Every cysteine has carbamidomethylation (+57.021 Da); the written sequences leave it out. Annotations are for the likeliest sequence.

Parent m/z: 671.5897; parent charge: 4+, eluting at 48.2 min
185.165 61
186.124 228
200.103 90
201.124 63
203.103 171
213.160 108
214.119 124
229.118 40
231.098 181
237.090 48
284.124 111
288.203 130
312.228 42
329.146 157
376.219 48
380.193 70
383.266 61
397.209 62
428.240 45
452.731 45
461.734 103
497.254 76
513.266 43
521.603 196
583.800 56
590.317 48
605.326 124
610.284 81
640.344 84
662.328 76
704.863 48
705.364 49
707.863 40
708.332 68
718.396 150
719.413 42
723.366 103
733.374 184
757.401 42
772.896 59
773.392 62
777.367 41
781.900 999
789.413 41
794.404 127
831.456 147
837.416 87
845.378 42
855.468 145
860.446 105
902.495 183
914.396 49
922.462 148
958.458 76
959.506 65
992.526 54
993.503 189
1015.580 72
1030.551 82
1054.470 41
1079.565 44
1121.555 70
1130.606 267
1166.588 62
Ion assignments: y2 (288.203), y5 (605.326), y7 (855.468), y7^2 (428.240), y8 (992.526), y9 (1079.565), y10 (1166.588), y10^2 (583.800), y11^2 (640.344), y12^2 (704.863), y13^2 (733.374), y14^2 (781.900), y14^3 (521.603), b2 (231.098), b5 (610.284), b6 (723.366), b7 (794.404), b8 (922.462), b8^2 (461.734), b9 (993.503), b9^2 (497.254), b10 (1121.555), y3-H2O^2 (186.124), y14-H2O^2 (772.896), y14-NH3^2 (773.392), b6-H2O (705.364), b8-H2O^2 (452.731), b16-H2O^2 (837.416), a2 (203.103), internal-AQ (200.103), internal-LS (201.124), internal-PGE (284.124), internal-LEH (380.193), internal-PGEL (397.209)
Likeliest peptide: TELEHIAQAQPGELSSHHLSETLR
Probability: 99%
Runners-up: none
Modified residues: none
Molecular formula: C114H183N35O40
Mass error: -2.4 ppm
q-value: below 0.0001
From protein: Na(+)/H(+) antiporter NhaA 2 (nhaA2, Q1CZI3)
Protein positions: 279-302
Residues whose order the peaks leave open: T1-E2, L3-H5, H18-L19, S20-T22, L23-R24

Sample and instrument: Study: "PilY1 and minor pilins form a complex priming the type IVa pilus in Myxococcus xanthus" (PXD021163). organism=Myxococcus xanthus DK 1622. Sample details: strain: DK1622 derivative. Enzyme: trypsin. Data were collected on Q Exactive.